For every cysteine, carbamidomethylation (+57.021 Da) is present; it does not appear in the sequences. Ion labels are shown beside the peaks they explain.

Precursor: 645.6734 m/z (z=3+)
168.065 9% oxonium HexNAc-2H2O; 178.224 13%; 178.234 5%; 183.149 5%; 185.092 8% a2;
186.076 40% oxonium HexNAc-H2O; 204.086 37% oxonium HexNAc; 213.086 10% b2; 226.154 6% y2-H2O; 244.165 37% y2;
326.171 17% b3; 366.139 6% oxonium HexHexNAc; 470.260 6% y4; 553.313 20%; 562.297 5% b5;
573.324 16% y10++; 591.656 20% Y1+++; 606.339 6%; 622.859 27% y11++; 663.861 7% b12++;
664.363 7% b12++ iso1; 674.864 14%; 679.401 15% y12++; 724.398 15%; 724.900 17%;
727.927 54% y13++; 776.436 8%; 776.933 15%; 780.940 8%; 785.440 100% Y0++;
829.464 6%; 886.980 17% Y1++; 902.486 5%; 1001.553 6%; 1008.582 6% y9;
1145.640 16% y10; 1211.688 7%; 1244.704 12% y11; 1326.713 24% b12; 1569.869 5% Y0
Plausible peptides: {"DPIVHARPIT[+365.1322]PEPK": 0.90}
Mods: O-linked sugar of composition HexNAc1Hex1 on T10; Chemical formula: C85H139N21O30; Calculated monoisotopic mass: 1933.9997 Da; Precursor mass error: -0.7 ppm; Cleavages seen: 7 of 13; Stretches of unproven order: A6-T10, P11-E12, P13-K14

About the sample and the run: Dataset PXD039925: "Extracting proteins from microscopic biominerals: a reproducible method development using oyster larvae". Organism of origin: Magallana hongkongensis. Method development for extracting proteins from microscopic biominerals, using the larval shells of the Hong Kong oyster. Shell proteins were extracted and analysed by bottom-up proteomics to establish a reproducible workflow. Experimental condition: material: larval shell; time: larva. The enzyme used for digestion was trypsin. Mass spectrometer Orbitrap Fusion Lumos, fragmentation HCD.